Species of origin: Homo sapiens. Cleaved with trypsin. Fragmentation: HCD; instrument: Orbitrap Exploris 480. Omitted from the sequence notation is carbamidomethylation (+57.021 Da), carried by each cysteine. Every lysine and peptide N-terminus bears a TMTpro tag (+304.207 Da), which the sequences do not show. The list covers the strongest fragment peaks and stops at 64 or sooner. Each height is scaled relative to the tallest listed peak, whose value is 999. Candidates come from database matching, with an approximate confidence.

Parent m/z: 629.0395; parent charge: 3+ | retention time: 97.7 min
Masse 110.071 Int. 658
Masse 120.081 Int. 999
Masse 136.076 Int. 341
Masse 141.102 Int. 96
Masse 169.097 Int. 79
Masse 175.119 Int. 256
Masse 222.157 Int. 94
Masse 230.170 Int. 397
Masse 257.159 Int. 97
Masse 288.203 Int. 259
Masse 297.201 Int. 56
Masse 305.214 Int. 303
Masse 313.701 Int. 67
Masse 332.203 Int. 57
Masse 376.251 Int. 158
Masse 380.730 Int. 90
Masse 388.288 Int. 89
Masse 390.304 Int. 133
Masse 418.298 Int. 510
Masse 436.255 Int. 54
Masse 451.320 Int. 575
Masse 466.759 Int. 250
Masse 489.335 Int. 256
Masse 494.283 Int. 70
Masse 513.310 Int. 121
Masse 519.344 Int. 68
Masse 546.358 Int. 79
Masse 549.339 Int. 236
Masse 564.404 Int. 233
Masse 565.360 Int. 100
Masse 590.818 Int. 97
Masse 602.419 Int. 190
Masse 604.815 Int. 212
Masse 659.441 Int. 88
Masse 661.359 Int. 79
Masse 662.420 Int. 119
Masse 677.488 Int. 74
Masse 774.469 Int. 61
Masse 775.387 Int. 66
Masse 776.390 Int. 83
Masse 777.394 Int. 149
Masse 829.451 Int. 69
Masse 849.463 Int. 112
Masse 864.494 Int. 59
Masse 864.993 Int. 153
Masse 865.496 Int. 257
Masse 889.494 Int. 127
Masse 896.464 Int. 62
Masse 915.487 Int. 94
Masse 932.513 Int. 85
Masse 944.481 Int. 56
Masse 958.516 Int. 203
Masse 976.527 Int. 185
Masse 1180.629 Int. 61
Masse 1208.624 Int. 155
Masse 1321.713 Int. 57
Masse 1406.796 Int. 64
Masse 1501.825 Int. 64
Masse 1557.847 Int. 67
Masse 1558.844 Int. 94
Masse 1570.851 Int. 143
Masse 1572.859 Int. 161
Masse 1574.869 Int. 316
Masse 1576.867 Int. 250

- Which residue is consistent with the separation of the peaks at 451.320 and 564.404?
  The peaks are 113.084 apart, matching leucine or isoleucine (L/I) with residue mass 113.084.

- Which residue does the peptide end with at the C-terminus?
  That is lysine (K).

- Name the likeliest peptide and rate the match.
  {"LQRDDFEILK": "99%"}

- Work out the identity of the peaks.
  451.320 y(1); 564.404 y(2); 677.488 y(3); 418.298 b(1); 546.358 b(2); 932.513 b(5); 466.759 b(5)^2; 1208.624 b(7); 604.815 b(7)^2; 1321.713 b(8); 661.359 b(8)^2; 915.487 b(5)-NH3; 390.304 a(1); 1180.629 a(7); 120.081 imm. F; 305.214 cleaved tag